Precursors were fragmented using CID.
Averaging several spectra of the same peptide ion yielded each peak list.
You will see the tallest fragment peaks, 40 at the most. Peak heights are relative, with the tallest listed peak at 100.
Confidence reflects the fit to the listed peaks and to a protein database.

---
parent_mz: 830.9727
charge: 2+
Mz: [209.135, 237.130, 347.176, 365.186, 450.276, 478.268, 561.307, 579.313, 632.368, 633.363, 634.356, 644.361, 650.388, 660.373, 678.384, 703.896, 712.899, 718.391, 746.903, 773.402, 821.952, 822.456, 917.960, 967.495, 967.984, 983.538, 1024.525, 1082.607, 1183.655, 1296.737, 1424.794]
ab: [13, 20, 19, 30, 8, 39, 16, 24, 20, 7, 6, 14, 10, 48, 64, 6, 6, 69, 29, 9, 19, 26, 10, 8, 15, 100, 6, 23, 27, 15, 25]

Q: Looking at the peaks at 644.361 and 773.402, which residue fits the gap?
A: Peak-to-peak difference 129.041; matches glutamate (E), residue mass 129.043.

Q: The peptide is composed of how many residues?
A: Length: 14 residues.

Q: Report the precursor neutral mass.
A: Taking the proton mass 1.00728 off the m/z and then multiplying by 2 gives 1659.931 Da.

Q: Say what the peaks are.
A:
644.361,y5
773.402,y6
983.538,y8
1082.607,y9
1183.655,y10
1296.737,y11
1424.794,y12
712.899,y12++
237.130,b2
365.186,b3
478.268,b4
579.313,b5
678.384,b6
703.896,y12-H2O++
347.176,b3-H2O
561.307,b5-H2O
660.373,b6-H2O
209.135,a2
450.276,a4
650.388,a6
821.952,precursor-H2O++
822.456,precursor-NH3++

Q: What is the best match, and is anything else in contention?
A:
#1 HVQLTVPLEQLIDR [99%]

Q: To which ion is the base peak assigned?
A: m/z 983.538: y8, the last 8 residues (PLEQLIDR), charge 1+.

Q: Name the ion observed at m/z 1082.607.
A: m/z 1082.607 is labelled y9, which refers to the last 9 residues (VPLEQLIDR), charge 1+.